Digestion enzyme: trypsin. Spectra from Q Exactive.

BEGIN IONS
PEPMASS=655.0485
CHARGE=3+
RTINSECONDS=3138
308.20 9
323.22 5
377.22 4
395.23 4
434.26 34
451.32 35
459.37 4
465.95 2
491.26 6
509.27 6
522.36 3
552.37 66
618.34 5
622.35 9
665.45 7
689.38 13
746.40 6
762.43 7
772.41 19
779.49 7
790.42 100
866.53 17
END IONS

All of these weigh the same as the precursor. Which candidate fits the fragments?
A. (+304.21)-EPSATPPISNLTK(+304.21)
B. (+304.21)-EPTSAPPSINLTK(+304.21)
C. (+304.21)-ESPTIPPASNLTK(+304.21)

Choice A, (+304.21)-EPSATPPISNLTK(+304.21). The number of matched b and y ions is 9 for A, 6 for B and 7 for C.

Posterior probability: 99%
Explained peaks:
  451.32 y1
  552.37 y2
  665.45 y3
  779.49 y4
  866.53 y5
  434.26 b1
  618.34 b3
  689.38 b4
  790.42 b5
  772.41 b5-H2O
  762.43 a5
  308.20 int(PPI)
  395.23 int(PPIS)
  509.27 int(PPISN)
  622.35 int(PPISNL)